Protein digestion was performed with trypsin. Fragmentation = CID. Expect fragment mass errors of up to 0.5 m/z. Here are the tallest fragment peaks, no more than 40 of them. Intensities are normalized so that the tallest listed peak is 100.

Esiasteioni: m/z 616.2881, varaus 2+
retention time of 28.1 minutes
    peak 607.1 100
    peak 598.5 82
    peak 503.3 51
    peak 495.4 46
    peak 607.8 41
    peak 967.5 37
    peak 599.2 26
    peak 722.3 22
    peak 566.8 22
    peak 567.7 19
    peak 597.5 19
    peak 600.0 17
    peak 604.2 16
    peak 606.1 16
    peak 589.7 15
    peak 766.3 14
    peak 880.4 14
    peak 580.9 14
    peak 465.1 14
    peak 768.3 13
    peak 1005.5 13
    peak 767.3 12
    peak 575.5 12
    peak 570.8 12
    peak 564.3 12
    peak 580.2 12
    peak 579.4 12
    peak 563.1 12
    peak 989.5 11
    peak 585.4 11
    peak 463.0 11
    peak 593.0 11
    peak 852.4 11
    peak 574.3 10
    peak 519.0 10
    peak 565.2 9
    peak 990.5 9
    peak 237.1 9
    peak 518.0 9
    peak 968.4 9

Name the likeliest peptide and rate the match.
TYSSASAQFNR
Chance of being right: 0.99

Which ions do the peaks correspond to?
m/z 237.1: a2
m/z 564.3: y4
m/z 607.1: parent-H2O^2
m/z 722.3: y6
m/z 768.3: a8
m/z 880.4: y8
m/z 967.5: y9
m/z 968.4: y9 isotope

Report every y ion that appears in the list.
y4, y6, y8 and y9.

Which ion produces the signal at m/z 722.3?
Peak m/z 722.3 -> y6: the last 6 residues (SAQFNR), charge 1+.

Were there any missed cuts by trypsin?
Zero missed sites.

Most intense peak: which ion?
The identity of the m/z 607.1 peak is parent-H2O^2: the whole peptide after loss of water.